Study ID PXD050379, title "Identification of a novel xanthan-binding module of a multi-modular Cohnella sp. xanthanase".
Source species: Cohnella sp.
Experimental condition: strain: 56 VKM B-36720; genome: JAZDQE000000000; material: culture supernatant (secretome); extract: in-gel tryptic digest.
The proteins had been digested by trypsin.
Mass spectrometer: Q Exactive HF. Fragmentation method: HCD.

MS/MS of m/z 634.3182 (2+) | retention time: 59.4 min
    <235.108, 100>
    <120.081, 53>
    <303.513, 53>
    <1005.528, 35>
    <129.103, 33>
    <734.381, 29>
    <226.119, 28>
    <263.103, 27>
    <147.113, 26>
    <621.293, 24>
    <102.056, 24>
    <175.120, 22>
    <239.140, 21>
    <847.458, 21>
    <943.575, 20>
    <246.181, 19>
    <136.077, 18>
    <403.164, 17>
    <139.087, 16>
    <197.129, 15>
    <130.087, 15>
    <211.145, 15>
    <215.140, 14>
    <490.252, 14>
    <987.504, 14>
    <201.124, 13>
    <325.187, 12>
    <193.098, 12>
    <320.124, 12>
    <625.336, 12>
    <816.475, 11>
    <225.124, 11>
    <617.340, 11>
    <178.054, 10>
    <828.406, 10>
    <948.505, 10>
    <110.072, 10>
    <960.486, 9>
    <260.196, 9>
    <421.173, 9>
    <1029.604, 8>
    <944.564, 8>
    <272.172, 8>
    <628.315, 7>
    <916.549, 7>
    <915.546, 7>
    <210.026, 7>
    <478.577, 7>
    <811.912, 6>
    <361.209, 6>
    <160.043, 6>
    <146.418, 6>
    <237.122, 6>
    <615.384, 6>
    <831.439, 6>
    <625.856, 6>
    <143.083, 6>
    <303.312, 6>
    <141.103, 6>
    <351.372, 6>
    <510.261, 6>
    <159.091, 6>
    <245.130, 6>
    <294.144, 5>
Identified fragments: 147.11 (y_1 +K), 246.18 (y_2 +V), 361.21 (y_3 +D), 490.25 (y_4 +E), 621.29 (y_5 +M), 734.38 (y_6 +L), 847.46 (y_7 +L), 948.51 (y_8 +T), 1005.53 (y_9 +G), 263.10 (b_2 +DF), 320.12 (b_3 +G), 421.17 (b_4 +T), 129.10 (y_1-H2O), 130.09 (y_1-NH3), 403.16 (b_4-H2O), 235.11 (a_2), 197.13 (internal TL-H2O), 215.14 (internal TL), 245.13 (internal LM), 102.06 (imm(E)), 120.08 (imm(F))
Ranked matches:
1. DFGTLLMEDVK - confident, 99%
Explained intensity: 51%; Bonds covered: 9 of 10; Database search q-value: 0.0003; Protein: Small ribosomal subunit protein uS3 (rpsC, A0ABT6T9Z9); Position in protein: 27-37